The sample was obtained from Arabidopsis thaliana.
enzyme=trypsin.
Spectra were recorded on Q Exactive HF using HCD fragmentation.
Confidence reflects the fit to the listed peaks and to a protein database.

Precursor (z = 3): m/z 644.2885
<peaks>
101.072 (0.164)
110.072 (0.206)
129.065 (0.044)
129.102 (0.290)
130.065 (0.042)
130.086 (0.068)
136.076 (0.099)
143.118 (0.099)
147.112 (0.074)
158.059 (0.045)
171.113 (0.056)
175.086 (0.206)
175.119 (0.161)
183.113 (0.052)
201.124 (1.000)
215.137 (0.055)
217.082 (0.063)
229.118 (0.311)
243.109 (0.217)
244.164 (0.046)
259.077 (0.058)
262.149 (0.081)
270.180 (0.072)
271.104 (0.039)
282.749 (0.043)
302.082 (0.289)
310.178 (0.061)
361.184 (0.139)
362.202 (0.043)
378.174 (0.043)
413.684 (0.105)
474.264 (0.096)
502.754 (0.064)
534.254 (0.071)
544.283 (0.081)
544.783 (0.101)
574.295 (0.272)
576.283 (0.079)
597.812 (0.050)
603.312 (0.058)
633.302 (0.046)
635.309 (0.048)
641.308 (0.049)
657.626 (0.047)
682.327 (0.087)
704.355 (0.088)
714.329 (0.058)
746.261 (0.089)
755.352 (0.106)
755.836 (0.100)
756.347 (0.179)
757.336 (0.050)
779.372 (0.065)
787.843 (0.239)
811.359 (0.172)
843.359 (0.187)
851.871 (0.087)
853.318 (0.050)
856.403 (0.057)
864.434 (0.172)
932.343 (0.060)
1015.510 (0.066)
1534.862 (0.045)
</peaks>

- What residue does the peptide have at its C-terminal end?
  Arginine, written R.

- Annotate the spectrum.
  175.119 (y1) | 361.184 (y3) | 474.264 (y4) | 603.312 (y5) | 704.355 (y6) | 502.754 (y9(2+)) | 576.283 (y10(2+)) | 714.329 (y12(2+)) | 787.843 (y13(2+)) | 851.871 (y14(2+)) | 229.118 (b2) | 682.327 (y12-CH4SO(2+)) | 843.359 (y14-NH3(2+)) | 201.124 (a2) | 101.072 (immonium Q)

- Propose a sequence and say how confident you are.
  DLQM(+15.99)M(+15.99)EFGDKTEIGER
Confidence: confident, 99%

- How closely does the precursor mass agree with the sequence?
  That is an error of -0.6 ppm, since the calculated m/z is 644.2889.

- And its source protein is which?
  ABC transporter C family member 4 (ABCC4, Q7DM58), residues 747 to 762 (shared; other genes: 4).